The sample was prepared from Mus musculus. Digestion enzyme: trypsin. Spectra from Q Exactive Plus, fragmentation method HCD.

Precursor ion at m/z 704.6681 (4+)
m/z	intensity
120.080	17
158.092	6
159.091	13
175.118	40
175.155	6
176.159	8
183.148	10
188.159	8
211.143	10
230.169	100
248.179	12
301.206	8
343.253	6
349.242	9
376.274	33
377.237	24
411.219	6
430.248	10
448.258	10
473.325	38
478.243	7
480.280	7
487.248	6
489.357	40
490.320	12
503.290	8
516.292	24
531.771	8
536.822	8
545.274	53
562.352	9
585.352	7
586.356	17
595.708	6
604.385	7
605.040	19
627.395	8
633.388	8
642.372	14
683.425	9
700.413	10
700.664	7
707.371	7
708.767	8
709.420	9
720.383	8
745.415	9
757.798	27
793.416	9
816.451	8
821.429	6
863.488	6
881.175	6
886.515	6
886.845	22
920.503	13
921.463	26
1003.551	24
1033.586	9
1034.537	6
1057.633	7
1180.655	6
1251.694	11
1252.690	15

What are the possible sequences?
[+229.1629]-AEN[+0.9840]GK[+229.1629]LVINGK[+229.1629]PITIFQER
Reliability: confident, 99%
Other candidates: none close

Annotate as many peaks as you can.
120.080 (immonium F), 158.092 (y1-NH3), 175.118 (y1), 230.169 (tag ion), 301.206 (b1), 430.248 (b2), 480.280 (b5²⁺), 536.822 (b6²⁺), 545.274 (b3), 586.356 (b7²⁺), 605.040 (b11³⁺), 700.413 (p-NH3⁴⁺), 700.664 (p-NH3⁴⁺ iso1), 708.767 (b14³⁺), 709.420 (y10²⁺), 757.798 (y16³⁺), 793.416 (y6), 1003.551 (y8)